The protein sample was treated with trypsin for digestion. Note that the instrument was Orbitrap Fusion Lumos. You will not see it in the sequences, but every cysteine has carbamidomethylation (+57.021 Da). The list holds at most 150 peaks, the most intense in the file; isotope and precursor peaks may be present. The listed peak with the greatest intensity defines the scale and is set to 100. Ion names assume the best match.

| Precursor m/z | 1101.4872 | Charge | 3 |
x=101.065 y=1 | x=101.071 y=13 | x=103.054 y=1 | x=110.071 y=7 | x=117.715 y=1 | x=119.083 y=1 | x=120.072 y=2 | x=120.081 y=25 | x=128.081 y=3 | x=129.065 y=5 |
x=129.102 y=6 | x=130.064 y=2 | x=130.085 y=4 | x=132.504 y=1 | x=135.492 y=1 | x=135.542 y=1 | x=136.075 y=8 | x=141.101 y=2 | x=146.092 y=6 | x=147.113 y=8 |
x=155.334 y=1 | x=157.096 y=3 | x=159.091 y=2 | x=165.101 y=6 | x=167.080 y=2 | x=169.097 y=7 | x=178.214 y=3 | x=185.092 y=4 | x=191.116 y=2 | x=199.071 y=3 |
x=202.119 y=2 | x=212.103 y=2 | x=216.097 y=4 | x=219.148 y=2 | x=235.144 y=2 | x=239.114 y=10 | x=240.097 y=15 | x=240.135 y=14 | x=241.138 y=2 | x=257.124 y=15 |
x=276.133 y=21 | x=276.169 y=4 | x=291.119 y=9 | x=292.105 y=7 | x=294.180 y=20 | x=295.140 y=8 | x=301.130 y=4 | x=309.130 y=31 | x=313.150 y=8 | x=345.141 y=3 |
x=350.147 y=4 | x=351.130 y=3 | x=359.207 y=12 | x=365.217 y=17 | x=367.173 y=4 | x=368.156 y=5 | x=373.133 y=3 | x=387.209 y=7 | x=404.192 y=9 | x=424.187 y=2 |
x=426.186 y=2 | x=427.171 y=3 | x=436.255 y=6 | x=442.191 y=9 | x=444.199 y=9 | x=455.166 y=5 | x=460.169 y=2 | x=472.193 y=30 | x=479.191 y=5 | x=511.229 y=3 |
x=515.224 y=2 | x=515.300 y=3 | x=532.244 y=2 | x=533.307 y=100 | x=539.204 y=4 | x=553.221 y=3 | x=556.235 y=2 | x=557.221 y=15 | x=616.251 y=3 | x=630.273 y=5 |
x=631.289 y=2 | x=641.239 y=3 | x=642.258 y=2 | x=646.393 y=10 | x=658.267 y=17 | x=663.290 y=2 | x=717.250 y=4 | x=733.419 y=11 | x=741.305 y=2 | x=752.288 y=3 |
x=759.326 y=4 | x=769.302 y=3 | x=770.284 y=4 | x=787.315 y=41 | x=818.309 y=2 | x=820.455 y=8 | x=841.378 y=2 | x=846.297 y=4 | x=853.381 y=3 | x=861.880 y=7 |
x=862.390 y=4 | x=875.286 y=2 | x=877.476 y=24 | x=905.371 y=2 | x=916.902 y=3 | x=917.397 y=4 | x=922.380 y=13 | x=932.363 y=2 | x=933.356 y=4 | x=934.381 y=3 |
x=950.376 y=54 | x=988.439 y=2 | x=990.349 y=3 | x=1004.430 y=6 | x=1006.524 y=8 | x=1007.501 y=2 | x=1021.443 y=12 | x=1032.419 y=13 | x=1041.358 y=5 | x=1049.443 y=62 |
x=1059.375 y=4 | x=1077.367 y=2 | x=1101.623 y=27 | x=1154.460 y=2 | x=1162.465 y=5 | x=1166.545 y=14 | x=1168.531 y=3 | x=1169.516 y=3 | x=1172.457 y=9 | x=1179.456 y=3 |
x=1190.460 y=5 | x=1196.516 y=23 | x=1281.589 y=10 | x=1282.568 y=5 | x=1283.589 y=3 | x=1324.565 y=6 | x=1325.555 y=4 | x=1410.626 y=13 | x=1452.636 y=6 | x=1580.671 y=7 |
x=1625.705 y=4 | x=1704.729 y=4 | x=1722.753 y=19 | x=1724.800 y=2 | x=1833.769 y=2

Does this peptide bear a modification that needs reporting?
Negative.

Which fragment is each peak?
147.113 -> y1 +K | 294.180 -> y2 +F | 365.217 -> y3 +A | 436.255 -> y4 +A | 533.307 -> y5 +P | 646.393 -> y6 +L | 733.419 -> y7 +S | 820.455 -> y8 +S | 877.476 -> y9 +G | 1006.524 -> y10 +E | 1166.545 -> y11 +C | 1281.589 -> y12 +D | 1410.626 -> y13 +E | 1625.705 -> y15 +SQ | 1722.753 -> y16 +P | 861.880 -> y16^2 | 309.130 -> b3 +GNH | 472.193 -> b4 +Y | 658.267 -> b5 +W | 787.315 -> b6 +E | 950.376 -> b7 +Y | 1049.443 -> b8 +V | 1196.516 -> b9 +F | 1324.565 -> b10 +Q | 1452.636 -> b11 +Q | 1580.671 -> b12 +Q | 129.102 -> y1-18 | 130.085 -> y1-17 | 276.169 -> y2-18 | 1704.729 -> y16-18 | 853.381 -> y16-17^2 | 1833.769 -> y17-17 | 916.902 -> y17-18^2 | 917.397 -> y17-17^2 | 1168.531 -> y21-17^2 | 291.119 -> b3-18 | 292.105 -> b3-17 | 455.166 -> b4-17 | 641.239 -> b5-17 | 769.302 -> b6-18 | 770.284 -> b6-17 | 932.363 -> b7-18 | 933.356 -> b7-17 | 1032.419 -> b8-17 | 444.199 -> a4 | 630.273 -> a5 | 922.380 -> a7 | 141.101 -> int. PA-28 | 157.096 -> int. PS-28 | 167.080 -> int. PS-18 | 169.097 -> int. PA | 185.092 -> int. PS | 216.097 -> int. SQ | 240.135 -> int. PAA | 257.124 -> int. QQ | 276.133 -> int. FQ | 295.140 -> int. QPS-18 | 301.130 -> int. HY | 313.150 -> int. QPS | 345.141 -> int. SQE | 350.147 -> int. YW | 373.133 -> int. QED | 404.192 -> int. FQQ | 442.191 -> int. PSQE | 460.169 -> int. SQED | 479.191 -> int. YWE | 557.221 -> int. PSQED | 616.251 -> int. HYWE | 642.258 -> int. YWEY | 717.250 -> int. PSQEDC | 101.071 -> imm. Q | 110.071 -> imm. H | 120.081 -> imm. F | 136.075 -> imm. Y | 159.091 -> imm. W | 241.138 -> int. PAA M+1

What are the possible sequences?
GNHYWEYVFQQQPSQEDCEGSSLPAAFK (0.98)

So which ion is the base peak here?
At m/z 533.307 the ion is y5, which denotes the last 5 residues (PAAFK), charge 1+.